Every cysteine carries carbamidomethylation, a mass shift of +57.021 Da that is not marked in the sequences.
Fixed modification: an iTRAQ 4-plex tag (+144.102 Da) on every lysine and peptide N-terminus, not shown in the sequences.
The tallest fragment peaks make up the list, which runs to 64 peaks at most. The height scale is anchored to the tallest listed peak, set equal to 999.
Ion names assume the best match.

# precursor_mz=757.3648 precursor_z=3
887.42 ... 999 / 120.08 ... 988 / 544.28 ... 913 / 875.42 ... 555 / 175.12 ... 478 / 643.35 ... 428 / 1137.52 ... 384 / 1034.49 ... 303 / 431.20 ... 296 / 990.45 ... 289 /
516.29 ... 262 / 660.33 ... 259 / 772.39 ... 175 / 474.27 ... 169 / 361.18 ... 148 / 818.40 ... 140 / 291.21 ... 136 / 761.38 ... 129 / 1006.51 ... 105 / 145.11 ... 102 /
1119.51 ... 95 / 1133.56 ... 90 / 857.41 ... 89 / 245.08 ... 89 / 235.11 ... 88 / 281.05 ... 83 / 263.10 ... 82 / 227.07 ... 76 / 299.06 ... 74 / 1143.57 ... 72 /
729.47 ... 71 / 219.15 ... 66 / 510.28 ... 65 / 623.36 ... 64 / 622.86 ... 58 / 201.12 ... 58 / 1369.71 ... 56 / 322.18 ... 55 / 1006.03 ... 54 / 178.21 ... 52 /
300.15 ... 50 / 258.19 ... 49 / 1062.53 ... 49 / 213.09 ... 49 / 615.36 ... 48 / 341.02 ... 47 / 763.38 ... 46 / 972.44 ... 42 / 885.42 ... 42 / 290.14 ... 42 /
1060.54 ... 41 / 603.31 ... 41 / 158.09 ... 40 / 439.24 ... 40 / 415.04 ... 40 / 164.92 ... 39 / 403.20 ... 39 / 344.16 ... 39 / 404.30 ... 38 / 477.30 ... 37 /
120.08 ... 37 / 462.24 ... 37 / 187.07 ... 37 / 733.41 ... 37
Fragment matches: 120.08 is imm(F), 145.11 is whole tag, 158.09 is y1-17, 175.12 is y1, 187.07 is internal GE, 227.07 is internal ED-18, 235.11 is internal DF-28, 245.08 is internal ED, 263.10 is internal DF, 290.14 is y2, 300.15 is internal GEI, 344.16 is y3-17, 361.18 is y3, 403.20 is a3, 431.20 is b3, 474.27 is y4, 516.29 is a4, 544.28 is b4, 603.31 is y5, 615.36 is a5, 643.35 is b5, 660.33 is y6, 761.38 is y7, 772.39 is b6, 818.40 is y8, 857.41 is y9-18, 875.42 is y9, 887.42 is b7, 972.44 is y10-18, 990.45 is y10, 1034.49 is b8, 1119.51 is y11-18, 1133.56 is b9, 1137.52 is y11
Leading candidate: DGNLVEDFVFDGGTGEIADR [probable]
Modified residues: only the fixed ones | Molecular formula: C95[13C]3H148N25[15N]O36 | Calculated mass: 2269.0621 Da | Explained intensity: 83% | Backbone bonds with an ion: 17 of 19 | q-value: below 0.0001 | Organism: Mus musculus | Neutral mass: 2269.073 Da | Order not shown by the fragments: D1-N3

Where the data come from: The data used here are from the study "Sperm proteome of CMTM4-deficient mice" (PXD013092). The sample derives from Mus musculus. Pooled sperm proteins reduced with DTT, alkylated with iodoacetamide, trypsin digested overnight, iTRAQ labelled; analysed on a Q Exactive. Conditions of this sample: material: sperm; itraq mix: Cmtm4 knockout and wild type. Proteins were digested with trypsin. Instrument of acquisition: Q Exactive.